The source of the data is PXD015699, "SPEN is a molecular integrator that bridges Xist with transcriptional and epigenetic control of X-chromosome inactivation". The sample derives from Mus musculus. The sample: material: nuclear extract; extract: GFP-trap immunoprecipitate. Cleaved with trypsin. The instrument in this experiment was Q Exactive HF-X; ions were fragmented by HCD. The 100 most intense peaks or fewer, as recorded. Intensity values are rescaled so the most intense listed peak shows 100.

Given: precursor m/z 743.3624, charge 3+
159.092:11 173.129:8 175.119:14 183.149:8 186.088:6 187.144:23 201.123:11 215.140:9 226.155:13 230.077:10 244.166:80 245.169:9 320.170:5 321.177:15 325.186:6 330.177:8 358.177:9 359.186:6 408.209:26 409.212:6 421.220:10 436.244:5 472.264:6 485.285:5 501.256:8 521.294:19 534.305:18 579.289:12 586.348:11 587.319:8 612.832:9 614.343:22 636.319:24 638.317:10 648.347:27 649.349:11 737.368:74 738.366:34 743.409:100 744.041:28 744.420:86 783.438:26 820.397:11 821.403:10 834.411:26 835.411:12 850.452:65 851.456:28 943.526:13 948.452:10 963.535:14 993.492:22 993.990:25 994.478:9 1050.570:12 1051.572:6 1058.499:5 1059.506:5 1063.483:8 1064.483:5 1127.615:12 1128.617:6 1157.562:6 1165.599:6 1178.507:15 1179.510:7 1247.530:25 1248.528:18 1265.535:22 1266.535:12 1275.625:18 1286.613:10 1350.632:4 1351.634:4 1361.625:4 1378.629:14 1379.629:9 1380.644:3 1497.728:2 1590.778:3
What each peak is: internal SL-CO 173.129; internal NA 186.088; internal TL-CO 187.144; internal SL 201.123; internal TL 215.140; internal DN 230.077; b2 320.170; y3 321.177; y4 408.209; y4 iso1 409.212; b3 421.220; y5 521.294; b4 534.305; y6 636.319; b5 648.347; b5 iso1 649.349; y7 737.368; y7 iso1 738.366; b7 834.411; b7 iso1 835.411; y8 850.452; y8 iso1 851.456; b8 948.452; y9 963.535; y10 1050.570; y10 iso1 1051.572; b9 1063.483; b9 iso1 1064.483; y11 1165.599; b10 1178.507; b10 iso1 1179.510; b11-H2O 1247.530; b11-H2O iso1 1248.528; b11 1265.535; b11 iso1 1266.535; a12 1350.632; a12 iso1 1351.634; b12 1378.629; b12 iso1 1379.629; b12 iso2 1380.644
Proposed peptide: RYTLNADNDDSLLTDISSSK
Assignment confidence: very high
Modifications: none
Calculated monoisotopic mass: 2227.0604 Da
Error: +2.2 ppm
Cleavages seen: 15 of 19
Species: Mus musculus
Neutral mass: 2227.065 Da
Order taken from the database: R1-Y2, A6-D7, S18-K20
Apparently also in the isolation window: SRAWLKEGGGDEPLNFLDPK (3+), giving y2 244.166; b4 501.256; b5 614.343; y8 943.526; b12 1286.613